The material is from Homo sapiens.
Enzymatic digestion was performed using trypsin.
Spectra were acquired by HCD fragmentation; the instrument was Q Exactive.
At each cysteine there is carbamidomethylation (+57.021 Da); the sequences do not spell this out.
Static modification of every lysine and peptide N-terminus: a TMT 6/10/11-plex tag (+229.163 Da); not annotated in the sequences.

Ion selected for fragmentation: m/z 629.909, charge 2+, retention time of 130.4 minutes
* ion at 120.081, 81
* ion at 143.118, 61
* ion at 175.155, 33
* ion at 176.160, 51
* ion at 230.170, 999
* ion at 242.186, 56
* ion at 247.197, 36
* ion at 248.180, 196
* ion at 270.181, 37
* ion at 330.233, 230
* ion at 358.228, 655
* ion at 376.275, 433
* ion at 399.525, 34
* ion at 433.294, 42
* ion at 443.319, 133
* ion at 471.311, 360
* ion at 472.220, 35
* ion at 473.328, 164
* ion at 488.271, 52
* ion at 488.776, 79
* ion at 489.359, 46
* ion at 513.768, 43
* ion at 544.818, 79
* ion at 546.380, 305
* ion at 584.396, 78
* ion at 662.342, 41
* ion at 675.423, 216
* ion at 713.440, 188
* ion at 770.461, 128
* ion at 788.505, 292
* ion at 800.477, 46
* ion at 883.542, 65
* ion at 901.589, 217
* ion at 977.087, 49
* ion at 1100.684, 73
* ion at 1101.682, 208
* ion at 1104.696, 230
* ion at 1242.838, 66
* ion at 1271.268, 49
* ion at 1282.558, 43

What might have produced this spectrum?
QILEGLK
Match probability: 99%

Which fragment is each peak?
230.170: cleaved tag, 330.233: a1, 358.228: b1, 376.275: y1, 443.319: a2, 471.311: b2, 489.359: y2, 546.380: y3, 584.396: b3, 675.423: y4, 713.440: b4, 770.461: b5, 788.505: y5, 883.542: b6, 901.589: y6

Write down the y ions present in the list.
y1, y2, y3, y4, y5 and y6.